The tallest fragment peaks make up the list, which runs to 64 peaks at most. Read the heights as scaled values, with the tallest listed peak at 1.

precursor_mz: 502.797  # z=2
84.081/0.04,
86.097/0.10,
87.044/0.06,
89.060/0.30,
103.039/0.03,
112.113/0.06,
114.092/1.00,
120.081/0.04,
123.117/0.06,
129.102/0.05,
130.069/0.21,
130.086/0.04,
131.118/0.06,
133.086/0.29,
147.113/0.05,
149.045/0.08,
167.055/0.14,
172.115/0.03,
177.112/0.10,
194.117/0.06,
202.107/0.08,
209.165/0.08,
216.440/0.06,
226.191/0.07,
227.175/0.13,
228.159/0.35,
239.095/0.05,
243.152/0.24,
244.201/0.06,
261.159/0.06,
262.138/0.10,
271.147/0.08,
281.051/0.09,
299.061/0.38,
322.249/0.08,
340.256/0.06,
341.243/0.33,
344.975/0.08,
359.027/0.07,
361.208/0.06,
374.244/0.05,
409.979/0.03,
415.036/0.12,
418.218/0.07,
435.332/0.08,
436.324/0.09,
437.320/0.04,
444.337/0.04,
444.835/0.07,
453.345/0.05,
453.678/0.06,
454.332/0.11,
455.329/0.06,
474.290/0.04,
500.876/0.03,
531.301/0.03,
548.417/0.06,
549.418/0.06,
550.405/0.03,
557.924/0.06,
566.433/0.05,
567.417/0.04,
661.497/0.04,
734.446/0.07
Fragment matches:
Imm-K-NH3	84.081
Imm-L/I	86.097
a1	112.113
Imm-F	120.081
y1-H2O	129.102
y1-NH3	130.086
y1	147.113
a2	243.152
y2	262.138
b2	271.147
y3	361.208
b3	418.218
y4	474.290
b4	531.301
y6	734.446
Suggested sequence: (+26)-IMFLLVDK
Probability correct: 40%
Alternative assignments: none of these - 60%
Observed mass: 1003.579 Da

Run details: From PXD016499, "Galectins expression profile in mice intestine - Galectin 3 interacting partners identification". Organism of origin: Mus musculus. The digesting enzyme was trypsin. The spectra were recorded with HCD fragmentation.